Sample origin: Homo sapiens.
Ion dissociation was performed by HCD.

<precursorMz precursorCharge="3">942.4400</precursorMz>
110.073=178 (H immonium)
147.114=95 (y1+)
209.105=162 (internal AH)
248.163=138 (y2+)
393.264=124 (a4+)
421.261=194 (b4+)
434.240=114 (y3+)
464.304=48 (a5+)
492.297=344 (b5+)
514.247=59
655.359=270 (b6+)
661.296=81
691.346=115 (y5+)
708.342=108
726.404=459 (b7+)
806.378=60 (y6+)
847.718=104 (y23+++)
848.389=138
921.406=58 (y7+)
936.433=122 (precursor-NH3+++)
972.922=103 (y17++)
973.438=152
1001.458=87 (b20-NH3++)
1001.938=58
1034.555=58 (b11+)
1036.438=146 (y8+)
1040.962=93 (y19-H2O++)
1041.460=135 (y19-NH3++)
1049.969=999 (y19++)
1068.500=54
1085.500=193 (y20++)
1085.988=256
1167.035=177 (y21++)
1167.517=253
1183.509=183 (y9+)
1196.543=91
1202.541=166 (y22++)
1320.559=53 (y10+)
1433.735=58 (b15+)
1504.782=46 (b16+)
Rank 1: VLAHAYAPGPGINGDAHFDDDEQWTK selected as M+1, probability 0.90
Mods: none
Molecular formula: C126H178N34O41
Calculated monoisotopic mass: 2823.2889 Da
Explained intensity: 80%
Bonds covered: 17 of 25
Protein: Stromelysin-1 (MMP3, P08254)
Location: 180-205
Taxon: Homo sapiens
Neutral mass: 2824.298 Da (M+1 peak)